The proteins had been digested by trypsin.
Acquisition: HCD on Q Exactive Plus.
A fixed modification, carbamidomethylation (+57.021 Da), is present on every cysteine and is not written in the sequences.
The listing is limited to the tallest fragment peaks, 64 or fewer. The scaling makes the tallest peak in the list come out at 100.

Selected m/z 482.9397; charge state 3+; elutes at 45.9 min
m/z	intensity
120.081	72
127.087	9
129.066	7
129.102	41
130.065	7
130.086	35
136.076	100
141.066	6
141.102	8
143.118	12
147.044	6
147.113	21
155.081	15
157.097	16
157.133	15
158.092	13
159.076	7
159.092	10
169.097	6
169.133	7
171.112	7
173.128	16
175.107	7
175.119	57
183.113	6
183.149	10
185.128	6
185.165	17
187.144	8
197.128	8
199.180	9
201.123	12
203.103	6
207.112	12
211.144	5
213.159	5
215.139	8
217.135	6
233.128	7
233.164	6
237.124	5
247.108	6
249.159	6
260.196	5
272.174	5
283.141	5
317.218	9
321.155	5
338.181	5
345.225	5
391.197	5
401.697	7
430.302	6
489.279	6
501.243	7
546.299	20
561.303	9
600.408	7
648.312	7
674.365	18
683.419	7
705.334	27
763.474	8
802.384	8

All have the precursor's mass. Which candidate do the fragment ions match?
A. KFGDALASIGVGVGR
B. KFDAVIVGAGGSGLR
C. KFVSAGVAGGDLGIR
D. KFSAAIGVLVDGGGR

B: KFDAVIVGAGGSGLR.

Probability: 99%
Peak assignments: 120.081 immonium F; 175.119 y1; 546.299 y6; 674.365 y8; 158.092 y1-NH3; 561.303 b5; 489.279 y5; 345.225 y3; 391.197 b3